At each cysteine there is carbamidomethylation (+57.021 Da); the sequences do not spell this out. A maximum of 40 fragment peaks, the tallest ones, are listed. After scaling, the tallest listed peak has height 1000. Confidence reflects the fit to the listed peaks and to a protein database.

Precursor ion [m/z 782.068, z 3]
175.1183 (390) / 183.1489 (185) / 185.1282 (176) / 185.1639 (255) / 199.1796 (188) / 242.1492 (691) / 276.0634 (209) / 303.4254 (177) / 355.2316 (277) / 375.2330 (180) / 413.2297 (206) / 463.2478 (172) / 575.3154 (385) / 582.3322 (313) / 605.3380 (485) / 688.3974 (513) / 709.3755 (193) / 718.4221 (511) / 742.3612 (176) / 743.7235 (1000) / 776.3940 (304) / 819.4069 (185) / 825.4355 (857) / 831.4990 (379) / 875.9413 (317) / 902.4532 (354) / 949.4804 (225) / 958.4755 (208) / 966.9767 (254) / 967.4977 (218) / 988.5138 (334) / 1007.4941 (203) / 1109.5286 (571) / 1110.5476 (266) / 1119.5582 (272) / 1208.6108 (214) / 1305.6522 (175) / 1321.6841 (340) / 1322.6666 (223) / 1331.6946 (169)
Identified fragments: 175.1183 is y1; 375.2330 is y3; 413.2297 is y7^2+; 575.3154 is y5; 688.3974 is y6; 743.7235 is y19^3+; 776.3940 is p-NH3^3+; 958.4755 is y16-NH3^2+; 988.5138 is y8; 1109.5286 is b10-NH3; 1119.5582 is y9; 1208.6108 is b11-NH3; 1305.6522 is y11
Sequences that fit: {"DPAKEKELQSVMYHLAESLR": "very likely"}
Monoisotopic mass: 2343.1893 Da; Matched intensity: 37%; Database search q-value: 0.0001; Taxon: Bacillus atrophaeus; Order not fixed by the main ion series: P2-Q9, S10-V11, A16-E17, S18-L19

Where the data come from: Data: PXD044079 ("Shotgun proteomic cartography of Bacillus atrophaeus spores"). The sample was obtained from Bacillus atrophaeus ATCC 9372. Sample details: strain: ATCC 9372; material: spores; extract: SDS-PAGE single band, trypsin digest. The proteins were cleaved with trypsin. The peptides were measured on Q Exactive HF.